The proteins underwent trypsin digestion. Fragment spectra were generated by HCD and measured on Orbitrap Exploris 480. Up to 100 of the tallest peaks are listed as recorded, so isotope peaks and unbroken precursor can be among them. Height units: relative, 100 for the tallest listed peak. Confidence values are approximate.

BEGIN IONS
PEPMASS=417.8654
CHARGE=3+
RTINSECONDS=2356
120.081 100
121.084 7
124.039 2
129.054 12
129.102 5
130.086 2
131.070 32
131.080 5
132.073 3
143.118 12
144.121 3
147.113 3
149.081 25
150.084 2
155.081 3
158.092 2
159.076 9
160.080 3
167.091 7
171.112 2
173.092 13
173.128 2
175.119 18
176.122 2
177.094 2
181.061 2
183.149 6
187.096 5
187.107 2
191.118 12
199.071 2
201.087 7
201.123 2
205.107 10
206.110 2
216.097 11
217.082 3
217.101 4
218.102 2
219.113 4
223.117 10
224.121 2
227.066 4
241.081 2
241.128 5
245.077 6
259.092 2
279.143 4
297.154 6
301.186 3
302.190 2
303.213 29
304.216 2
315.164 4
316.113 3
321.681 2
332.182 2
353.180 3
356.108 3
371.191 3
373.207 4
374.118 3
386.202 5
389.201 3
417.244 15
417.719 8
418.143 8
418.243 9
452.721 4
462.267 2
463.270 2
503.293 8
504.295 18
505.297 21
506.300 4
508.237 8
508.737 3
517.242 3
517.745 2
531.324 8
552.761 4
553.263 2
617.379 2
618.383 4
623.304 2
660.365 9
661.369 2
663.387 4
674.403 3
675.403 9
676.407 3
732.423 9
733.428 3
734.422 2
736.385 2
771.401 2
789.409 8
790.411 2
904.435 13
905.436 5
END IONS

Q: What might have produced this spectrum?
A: FAEDEELDKR - near certain

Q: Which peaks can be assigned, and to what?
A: 175.12 (y1+), 303.21 (y2+), 531.32 (y4+), 660.37 (y5+), 789.41 (y6+), 904.44 (y7+), 452.72 (y7++), 517.24 (y8++), 552.76 (y9++), 219.11 (b2+), 158.09 (y1-NH3+), 321.68 (y5-H2O++), 771.40 (y6-H2O+), 386.20 (y6-H2O++), 508.24 (y8-H2O++), 191.12 (a2+), 316.11 (AED internal), 356.11 (EDE-H2O internal), 374.12 (EDE internal), 120.08 (imm F), 121.08 (imm F M+1), 176.12 (y1+ M+1), 304.22 (y2+ M+1), 508.74 (y8-H2O++ M+1), 517.75 (y8++ M+1), 553.26 (y9++ M+1), 661.37 (y5+ M+1), 790.41 (y6+ M+1), 905.44 (y7+ M+1)

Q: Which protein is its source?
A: Eukaryotic translation initiation factor 5B (AXG93_4242s1090, A0A176VVP8), residues 828 to 837; number of other genes with the same peptide: 1.